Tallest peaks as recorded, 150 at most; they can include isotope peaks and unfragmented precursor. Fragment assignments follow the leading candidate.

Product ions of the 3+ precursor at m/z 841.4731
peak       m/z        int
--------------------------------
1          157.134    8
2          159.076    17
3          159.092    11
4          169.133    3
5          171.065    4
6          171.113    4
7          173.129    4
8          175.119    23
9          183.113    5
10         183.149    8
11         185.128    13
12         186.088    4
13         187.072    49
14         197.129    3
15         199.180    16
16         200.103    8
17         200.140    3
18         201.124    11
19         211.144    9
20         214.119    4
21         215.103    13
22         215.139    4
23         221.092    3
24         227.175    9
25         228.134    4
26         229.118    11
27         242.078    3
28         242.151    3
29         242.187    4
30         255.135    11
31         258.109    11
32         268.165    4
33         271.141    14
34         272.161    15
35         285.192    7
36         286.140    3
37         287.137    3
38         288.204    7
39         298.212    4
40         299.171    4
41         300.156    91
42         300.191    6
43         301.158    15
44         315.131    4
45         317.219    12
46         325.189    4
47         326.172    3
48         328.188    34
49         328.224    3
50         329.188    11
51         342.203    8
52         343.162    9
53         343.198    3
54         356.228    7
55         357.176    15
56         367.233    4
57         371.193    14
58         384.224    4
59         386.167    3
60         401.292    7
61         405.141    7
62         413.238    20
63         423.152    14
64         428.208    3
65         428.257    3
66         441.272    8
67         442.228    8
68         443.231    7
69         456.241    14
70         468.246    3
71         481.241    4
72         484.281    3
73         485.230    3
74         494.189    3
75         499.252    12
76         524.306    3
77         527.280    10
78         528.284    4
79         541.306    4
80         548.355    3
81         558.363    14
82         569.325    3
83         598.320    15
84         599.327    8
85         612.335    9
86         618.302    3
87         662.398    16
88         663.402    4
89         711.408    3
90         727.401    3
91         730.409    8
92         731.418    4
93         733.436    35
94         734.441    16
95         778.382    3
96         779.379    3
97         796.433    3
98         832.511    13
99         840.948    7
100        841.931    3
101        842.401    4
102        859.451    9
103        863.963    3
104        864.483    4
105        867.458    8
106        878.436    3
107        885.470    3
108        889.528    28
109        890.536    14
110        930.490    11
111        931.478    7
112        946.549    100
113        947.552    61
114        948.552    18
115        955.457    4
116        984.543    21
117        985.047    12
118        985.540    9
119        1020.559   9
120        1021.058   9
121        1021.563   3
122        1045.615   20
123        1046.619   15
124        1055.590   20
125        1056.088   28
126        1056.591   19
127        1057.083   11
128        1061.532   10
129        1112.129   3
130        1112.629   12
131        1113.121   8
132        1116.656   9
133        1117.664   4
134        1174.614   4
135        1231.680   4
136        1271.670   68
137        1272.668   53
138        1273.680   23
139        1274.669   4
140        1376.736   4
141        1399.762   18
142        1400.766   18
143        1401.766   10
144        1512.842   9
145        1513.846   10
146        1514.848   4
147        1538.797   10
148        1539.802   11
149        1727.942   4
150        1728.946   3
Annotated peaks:
a2	159.08
b2	187.07
internal-AAG	200.10
internal-GAI	242.15
y2-H2O	242.19
internal-AEG	258.11
internal-AAGA	271.14
a3	272.16
internal-GDL	286.14
internal-ALI	298.21
internal-LQG	299.17
b3	300.16
y3-NH3	300.19
b3 iso1	301.16
y3	317.22
internal-IDV	328.19
internal-IDV iso1	329.19
internal-DLQ	357.18
b4	413.24
internal-IDVI	441.27
b5	484.28
y5	558.36
b7	612.34
y7	730.41
y7 iso1	731.42
y8	859.45
y9	930.49
y19++	984.54
y19++ iso1	985.05
y19++ iso2	985.54
y21++	1055.59
y21++ iso1	1056.09
y21++ iso2	1056.59
y10	1061.53
y22++	1112.13
y11	1174.61
y12	1271.67
y12 iso1	1272.67
y12 iso2	1273.68
y13	1399.76
y13 iso1	1400.77
y13 iso2	1401.77
y14	1512.84
y14 iso1	1513.85
y14 iso2	1514.85
First choice: DALIAAGAIDVIKPIMAEGDLQGLK [99%]
Calculated monoisotopic mass: 2521.3826 Da
Precursor mass error: +5.9 ppm
Explained intensity: 44%
Backbone bonds with an ion: 16 of 24
Observed mass: 2521.397 Da
Residues the ladder does not order: D1-A2, A8-V11, G19-D20, L21-Q22, G23-K25

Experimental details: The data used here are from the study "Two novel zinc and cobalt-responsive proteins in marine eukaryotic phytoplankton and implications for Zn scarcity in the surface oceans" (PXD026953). The sample: organism: Thalassiosira pseudonana; strain: CCMP1335; material: whole cells; treatment: cobalt added (no zinc); time: log phase; medium: EDTA-buffered trace metal seawater medium. Proteolysis was carried out with trypsin. The instrument in this experiment was Q Exactive.